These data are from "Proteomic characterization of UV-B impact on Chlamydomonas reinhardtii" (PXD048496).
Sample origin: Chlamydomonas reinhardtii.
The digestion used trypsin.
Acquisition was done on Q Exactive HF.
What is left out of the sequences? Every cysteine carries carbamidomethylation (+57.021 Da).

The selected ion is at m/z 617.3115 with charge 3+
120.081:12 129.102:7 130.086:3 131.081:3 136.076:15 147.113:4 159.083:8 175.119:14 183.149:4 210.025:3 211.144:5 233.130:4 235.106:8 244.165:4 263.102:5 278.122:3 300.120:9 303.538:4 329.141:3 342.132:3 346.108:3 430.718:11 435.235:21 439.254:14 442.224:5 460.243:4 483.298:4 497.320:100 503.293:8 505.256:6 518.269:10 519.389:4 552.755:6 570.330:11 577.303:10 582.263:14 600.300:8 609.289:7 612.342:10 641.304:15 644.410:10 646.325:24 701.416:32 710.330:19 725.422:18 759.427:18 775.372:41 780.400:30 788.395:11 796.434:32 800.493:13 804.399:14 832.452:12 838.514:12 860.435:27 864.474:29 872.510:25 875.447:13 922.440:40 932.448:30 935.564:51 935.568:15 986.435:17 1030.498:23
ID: KISATSIYFEQM(ox)PYR
Estimated confidence: 90%
PTMs: oxidation on M12; Chemical formula: C84H128N20O25S; Precursor mass error: +2.5 ppm; Intensity explained: 32%; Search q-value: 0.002; From protein: Serine hydroxymethyltransferase (shmt, Q8W4V3); Location: 194-208; Stretches of unproven order: K1-I7, F9-E10, P13-Y14
Fragment ions: immonium F at 120.08, immonium Y at 136.08, y1 at 175.12, y3 at 435.24, b5-H2O at 483.30, y4-CH4SO at 518.27, b6-H2O at 570.33, y4 at 582.26, y5-CH4SO at 646.33, b7 at 701.42, y5 at 710.33, y6-CH4SO at 775.37, b8 at 864.47, y7-CH4SO at 922.44, y7 at 986.44